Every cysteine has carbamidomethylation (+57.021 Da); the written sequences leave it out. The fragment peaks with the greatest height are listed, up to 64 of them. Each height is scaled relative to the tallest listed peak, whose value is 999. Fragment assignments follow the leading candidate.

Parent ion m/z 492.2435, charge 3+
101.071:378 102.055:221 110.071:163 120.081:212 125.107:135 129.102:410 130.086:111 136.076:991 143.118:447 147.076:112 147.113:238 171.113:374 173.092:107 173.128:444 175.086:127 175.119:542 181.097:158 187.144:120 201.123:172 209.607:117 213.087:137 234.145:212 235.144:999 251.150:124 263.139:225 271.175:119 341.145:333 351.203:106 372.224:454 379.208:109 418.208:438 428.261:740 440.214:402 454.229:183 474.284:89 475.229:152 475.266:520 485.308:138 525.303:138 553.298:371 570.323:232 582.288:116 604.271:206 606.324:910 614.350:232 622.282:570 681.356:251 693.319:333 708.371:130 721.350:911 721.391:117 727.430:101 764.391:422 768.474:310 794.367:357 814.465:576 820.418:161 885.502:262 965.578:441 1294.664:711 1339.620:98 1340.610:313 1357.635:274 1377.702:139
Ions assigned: none
Proposed peptide: unidentified
Observed mass: 1473.709 Da

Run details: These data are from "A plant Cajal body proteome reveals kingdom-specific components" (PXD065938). Sampled organism(s): Nicotiana benthamiana. Recorded for this sample: material: leaf nuclear fractions and isolated Cajal bodies; extract: fluorescence-activated sorted nuclei and particles, crosslink reversed; method: label-free, Orbitrap Exploris 480, top20 HCD; pooled peak list. Digestion protease: trypsin. These are deconvoluted peaks, so an ion of higher charge, the precursor included, can appear at its 1+ m/z.